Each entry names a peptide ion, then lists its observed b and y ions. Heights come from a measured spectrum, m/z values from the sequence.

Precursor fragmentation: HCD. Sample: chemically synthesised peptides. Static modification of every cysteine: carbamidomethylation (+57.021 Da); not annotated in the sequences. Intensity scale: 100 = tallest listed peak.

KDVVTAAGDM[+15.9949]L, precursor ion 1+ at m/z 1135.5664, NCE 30
<pre>
244.129(33%) [b2]
279.137(24%) [y2]
343.198(33%) [b3]
442.266(40%) [b4]
451.186(14%) [y4]
522.223(35%) [y5]
543.314(38%) [b5]
593.260(20%) [y6]
614.351(71%) [b6]
685.388(100%) [b7]
694.308(36%) [y7]
742.409(20%) [b8]
857.436(76%) [b9]
1004.472(17%) [b10]
</pre>

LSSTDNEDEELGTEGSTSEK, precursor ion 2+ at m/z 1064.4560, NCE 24
<pre>
363.187(13%) [y3]
464.235(14%) [y4]
608.289(44%) [y6]
737.331(31%) [y7]
747.316(18%) [b7]
838.379(22%) [y8]
862.342(13%) [b8]
895.400(100%) [y9]
920.882(15%) [y17^2+]
964.398(29%) [y18^2+]
1008.484(31%) [y10]
1120.428(20%) [b10]
1137.527(28%) [y11]
1233.512(14%) [b11]
1266.570(21%) [y12]
1381.597(31%) [y13]
1624.682(19%) [y15]
1739.709(16%) [y16]
</pre>

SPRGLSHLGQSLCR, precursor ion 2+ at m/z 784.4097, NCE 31
<pre>
175.119(47%) [y1]
341.193(14%) [b3]
485.748(5%) [y8^2+]
517.281(6%) [b10^2+]
560.797(6%) [b11^2+]
598.331(5%) [b6]
614.317(8%) [y11^2+]
617.339(5%) [b12^2+]
692.367(28%) [y12^2+]
697.354(10%) [b13^2+]
720.346(26%) [y6]
735.390(6%) [b7]
740.894(7%) [y13^2+]
833.430(15%) [y7]
848.474(8%) [b8]
905.495(100%) [b9]
1057.521(9%) [y9]
1120.586(5%) [b11]
1227.626(18%) [y11]
</pre>

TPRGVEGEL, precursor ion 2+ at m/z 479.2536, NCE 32
<pre>
132.102(71%) [y1]
199.108(1%) [b2]
256.153(2%) [b5^2+]
261.145(2%) [y2]
318.166(2%) [y3]
320.674(3%) [b6^2+]
349.185(6%) [b7^2+]
355.209(5%) [b3]
412.230(3%) [b4]
413.706(3%) [b8^2+]
511.299(21%) [b5]
640.341(49%) [b6]
697.363(83%) [b7]
759.400(2%) [y7]
826.405(100%) [b8]
856.452(4%) [y8]
</pre>

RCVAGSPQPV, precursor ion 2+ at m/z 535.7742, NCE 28
<pre>
118.086(1%) [y1]
215.139(100%) [y2]
316.153(1%) [b6^2+]
317.139(1%) [b2]
364.679(1%) [b7^2+]
416.207(1%) [b3]
428.708(1%) [b8^2+]
440.250(3%) [y4]
477.235(2%) [b9^2+]
487.245(2%) [b4]
527.282(1%) [y5]
544.266(2%) [b5]
631.298(25%) [b6]
728.351(1%) [b7]
856.409(85%) [b8]
</pre>

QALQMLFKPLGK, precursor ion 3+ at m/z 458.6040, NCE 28
<pre>
147.113(12%) [y1]
200.103(6%) [b2]
204.134(19%) [y2]
207.639(5%) [y4^2+]
271.687(10%) [y5^2+]
313.187(19%) [b3]
317.218(5%) [y3]
345.221(24%) [y6^2+]
401.763(31%) [y7^2+]
414.271(100%) [y4]
441.246(5%) [b4]
467.283(91%) [y8^2+]
531.312(57%) [y9^2+]
542.366(36%) [y5]
572.286(5%) [b5]
587.854(60%) [y10^2+]
614.350(13%) [b11^2+]
623.373(18%) [y11^2+]
689.434(96%) [y6]
802.519(41%) [y7]
933.559(24%) [y8]
</pre>

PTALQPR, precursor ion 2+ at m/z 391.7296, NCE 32
<pre>
175.119(14%) [y1]
199.108(8%) [b2]
270.145(7%) [b3]
272.172(22%) [y2]
400.230(10%) [y3]
513.314(24%) [y4]
584.352(65%) [y5]
685.399(100%) [y6]
</pre>

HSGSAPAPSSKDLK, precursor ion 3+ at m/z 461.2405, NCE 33
<pre>
147.113(26%) [y1]
225.098(12%) [b2]
260.197(32%) [y2]
269.124(14%) [b6^2+]
387.721(33%) [y7^2+]
440.189(100%) [b5]
561.762(10%) [b12^2+]
608.279(30%) [b7]
618.304(7%) [b13^2+]
677.383(26%) [y6]
774.436(49%) [y7]
845.473(9%) [y8]
</pre>

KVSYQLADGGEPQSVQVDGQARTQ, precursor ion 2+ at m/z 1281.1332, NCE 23
<pre>
315.203(2%) [b3]
404.225(8%) [y3]
475.262(7%) [y4]
478.266(3%) [b4]
603.321(2%) [y5]
606.325(7%) [b5]
660.342(79%) [y6]
719.409(13%) [b6]
775.369(18%) [y7]
790.446(19%) [b7]
874.438(9%) [y8]
905.473(100%) [b8]
962.494(4%) [b9]
1002.496(20%) [y9]
1019.516(5%) [b10]
1101.565(4%) [y10]
1124.035(2%) [y21^2+]
1148.558(46%) [b11]
1157.575(13%) [b22^2+]
1167.552(9%) [y22^2+]
1188.597(8%) [y11]
1208.099(19%) [b23^2+]
1217.086(7%) [y23^2+]
1316.655(2%) [y12]
1373.670(4%) [b13]
1413.708(20%) [y13]
1656.794(3%) [y16]
</pre>

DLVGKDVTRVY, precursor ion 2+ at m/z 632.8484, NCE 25
<pre>
182.081(3%) [y1]
229.118(83%) [b2]
281.150(3%) [y2]
328.187(20%) [b3]
385.208(7%) [b4]
437.251(6%) [y3]
440.748(11%) [y7^2+]
469.259(57%) [y8^2+]
492.777(23%) [b9^2+]
513.303(3%) [b5]
518.793(100%) [y9^2+]
538.298(14%) [y4]
542.311(30%) [b10^2+]
575.335(33%) [y10^2+]
628.330(9%) [b6]
637.367(15%) [y5]
727.398(3%) [b7]
752.394(43%) [y6]
828.446(1%) [b8]
880.489(11%) [y7]
937.510(55%) [y8]
984.547(1%) [b9]
1036.579(11%) [y9]
1083.616(1%) [b10]
</pre>

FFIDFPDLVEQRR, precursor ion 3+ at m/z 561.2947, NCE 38
<pre>
175.119(16%) [y1]
230.143(3%) [y3^2+]
294.664(1%) [y4^2+]
295.144(17%) [b2]
331.220(1%) [y2]
344.198(2%) [y5^2+]
400.741(59%) [y6^2+]
408.228(1%) [b3]
458.254(5%) [y7^2+]
459.279(7%) [y3]
506.780(35%) [y8^2+]
523.255(1%) [b4]
580.315(100%) [y9^2+]
588.321(3%) [y4]
637.828(27%) [y10^2+]
687.390(2%) [y5]
694.370(30%) [y11^2+]
767.904(8%) [y12^2+]
800.474(3%) [y6]
915.501(1%) [y7]
1012.553(4%) [y8]
1159.622(1%) [y9]
1274.649(1%) [y10]
</pre>

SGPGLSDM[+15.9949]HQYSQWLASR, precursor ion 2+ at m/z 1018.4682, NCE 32
<pre>
175.119(28%) [y1]
242.114(5%) [b3]
262.151(38%) [y2]
299.135(32%) [b4]
333.188(62%) [y3]
412.219(23%) [b5]
446.272(44%) [y4]
499.251(8%) [b6]
614.278(11%) [b7]
632.352(33%) [y5]
638.315(21%) [y10^2+]
711.833(12%) [y11^2+]
760.410(25%) [y6]
812.862(27%) [y13^2+]
847.442(61%) [y7]
869.404(17%) [y14^2+]
898.372(14%) [b9]
946.441(81%) [y16^2+]
974.952(10%) [y17^2+]
1010.505(100%) [y8]
1026.431(12%) [b10]
1138.564(89%) [y9]
1189.494(8%) [b11]
1275.623(67%) [y10]
1404.585(8%) [b13]
1422.658(19%) [y11]
1537.685(7%) [y12]
1624.717(28%) [y13]
</pre>

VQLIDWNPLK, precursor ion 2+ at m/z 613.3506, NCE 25
<pre>
147.113(3%) [y1]
228.134(93%) [b2]
260.197(1%) [y2]
341.218(32%) [b3]
357.250(11%) [y3]
386.703(1%) [y6^2+]
443.245(1%) [y7^2+]
454.302(5%) [b4]
471.293(6%) [y4]
499.787(2%) [y8^2+]
563.816(7%) [y9^2+]
569.329(2%) [b5]
657.372(13%) [y5]
755.409(1%) [b6]
772.399(35%) [y6]
869.452(2%) [b7]
885.483(45%) [y7]
966.504(1%) [b8]
998.567(100%) [y8]
1079.588(1%) [b9]
1126.625(2%) [y9]
</pre>